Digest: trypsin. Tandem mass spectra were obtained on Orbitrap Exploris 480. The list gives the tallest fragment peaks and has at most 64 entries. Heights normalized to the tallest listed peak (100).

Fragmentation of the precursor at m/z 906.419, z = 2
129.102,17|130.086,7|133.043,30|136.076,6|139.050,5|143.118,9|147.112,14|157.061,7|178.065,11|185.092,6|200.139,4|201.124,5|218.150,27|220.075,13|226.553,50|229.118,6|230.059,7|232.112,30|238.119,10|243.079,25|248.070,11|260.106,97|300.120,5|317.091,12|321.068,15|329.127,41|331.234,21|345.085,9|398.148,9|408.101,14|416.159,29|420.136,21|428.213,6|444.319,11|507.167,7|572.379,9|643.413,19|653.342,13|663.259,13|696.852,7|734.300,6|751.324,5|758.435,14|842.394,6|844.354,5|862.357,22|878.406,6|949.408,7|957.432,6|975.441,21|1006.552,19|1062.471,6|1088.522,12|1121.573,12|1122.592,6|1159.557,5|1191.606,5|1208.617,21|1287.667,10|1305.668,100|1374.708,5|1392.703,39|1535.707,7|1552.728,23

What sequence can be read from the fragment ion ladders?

Precursor m/z 906.419, charge 2+, neutral mass 1810.823 Da.

With water plus a proton (19.018) as the starting point, the y ladder from the C-terminus reads:
y1 147.112: +128.094 = K
y2 218.150: +71.038 = A
y3 331.234: +113.084 = L/I
y4 444.319: +113.085 = L/I
y5 572.379: +128.060 = Q
y6 643.413: +71.034 = A
y7 758.435: +115.022 = D
y9 1006.552: +248.117 = possibly F + T
y10 1121.573: +115.021 = D
y11 1208.617: +87.044 = S
y12 1305.668: +97.051 = P
y13 1392.703: +87.035 = S
y14 1552.728: +160.025 = C(+57.02)
The last y ion falls 259.10 short of MH+, which corresponds to possibly C(+57.02) + V, or M + Q

With a proton (1.007) as the starting point, the b ladder from the N-terminus reads:
b2 260.106: +259.099 = possibly C(+57.02) + V, or M + Q
b3 420.136: +160.030 = C(+57.02)
b4 507.167: +87.031 = S

Combined: {259.099}C(+57.02)SPSD{248.117}DAQLLAK. These steps give only the mass of each gap. L is written for L/I.

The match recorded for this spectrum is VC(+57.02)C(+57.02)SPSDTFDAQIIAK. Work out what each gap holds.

VC(+57.02) accounts for the 259.099 gap (calc. 259.099).
TF accounts for the 248.117 gap (calc. 248.116).
Its calculated mass is 1810.823 Da, and the precursor gives 1810.823.

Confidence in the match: 99%
Peaks accounted for:
* 147.112 = y1+
* 218.150 = y2+
* 331.234 = y3+
* 444.319 = y4+
* 572.379 = y5+
* 643.413 = y6+
* 758.435 = y7+
* 1006.552 = y9+
* 1121.573 = y10+
* 1208.617 = y11+
* 1305.668 = y12+
* 653.342 = y12++
* 1392.703 = y13+
* 696.852 = y13++
* 1552.728 = y14+
* 260.106 = b2+
* 420.136 = b3+
* 507.167 = b4+
* 129.102 = y1-H2O+
* 130.086 = y1-NH3+
* 200.139 = y2-H2O+
* 201.124 = y2-NH3+
* 1287.667 = y12-H2O+
* 1535.707 = y14-NH3+
* 232.112 = a2+
* 185.092 = SP internal
* 220.075 = C(+57.02)S-CO internal
* 230.059 = C(+57.02)S-H2O internal
* 248.070 = C(+57.02)S internal
* 300.120 = PSD internal
* 321.068 = C(+57.02)C(+57.02) internal
* 408.101 = C(+57.02)C(+57.02)S internal
* 428.213 = DAQI internal
* 663.259 = PSDTFD internal
* 133.043 = immonium C(cam)